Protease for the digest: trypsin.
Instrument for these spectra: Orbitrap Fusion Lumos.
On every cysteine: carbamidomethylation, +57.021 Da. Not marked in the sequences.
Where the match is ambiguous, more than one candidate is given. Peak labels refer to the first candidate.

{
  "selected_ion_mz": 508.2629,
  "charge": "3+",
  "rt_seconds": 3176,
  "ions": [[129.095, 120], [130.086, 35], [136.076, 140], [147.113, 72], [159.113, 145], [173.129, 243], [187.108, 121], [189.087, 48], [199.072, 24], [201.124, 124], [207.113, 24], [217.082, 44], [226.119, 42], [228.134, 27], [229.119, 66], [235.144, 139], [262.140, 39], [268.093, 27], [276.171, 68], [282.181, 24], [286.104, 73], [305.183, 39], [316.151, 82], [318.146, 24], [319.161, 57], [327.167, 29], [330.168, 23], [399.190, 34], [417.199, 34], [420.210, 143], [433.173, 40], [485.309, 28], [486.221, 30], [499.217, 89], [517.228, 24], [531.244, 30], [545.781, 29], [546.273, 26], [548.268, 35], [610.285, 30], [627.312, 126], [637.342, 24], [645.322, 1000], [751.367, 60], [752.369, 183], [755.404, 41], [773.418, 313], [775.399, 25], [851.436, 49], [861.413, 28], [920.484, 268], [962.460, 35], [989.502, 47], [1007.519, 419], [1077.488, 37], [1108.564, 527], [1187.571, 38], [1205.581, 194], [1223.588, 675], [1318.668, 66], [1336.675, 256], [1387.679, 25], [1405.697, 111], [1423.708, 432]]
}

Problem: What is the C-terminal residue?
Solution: The residue is lysine (K).

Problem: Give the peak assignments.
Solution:
* 147.113 = y1
* 262.140 = y2
* 319.161 = y3
* 420.210 = y4
* 548.268 = y5
* 645.322 = y6
* 773.418 = y7
* 920.484 = y8
* 1007.519 = y9
* 1108.564 = y10
* 1223.588 = y11
* 1336.675 = y12
* 1423.708 = y13
* 187.108 = b2
* 130.086 = y1-NH3
* 531.244 = y5-NH3
* 627.312 = y6-H2O
* 755.404 = y7-H2O
* 989.502 = y9-H2O
* 545.781 = y10-H2O 2+
* 546.273 = y10-NH3 2+
* 1205.581 = y11-H2O
* 1318.668 = y12-H2O
* 1405.697 = y13-H2O
* 282.181 = b3-H2O
* 159.113 = a2
* 173.129 = int SL-CO
* 189.087 = int TS
* 199.072 = int DT-H2O
* 201.124 = int SL
* 217.082 = int DT
* 226.119 = int PQ
* 229.119 = int LD
* 276.171 = int FK
* 316.151 = int SLD
* 327.167 = int PQT
* 330.168 = int LDT
* 417.199 = int SLDT
* 499.217 = int PQTGD

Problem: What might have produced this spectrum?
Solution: VSLDTSFKPQTGDK
Confidence: 99%

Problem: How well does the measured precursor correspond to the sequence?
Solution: theoretical_mz=508.2631; error=-0.4 ppm.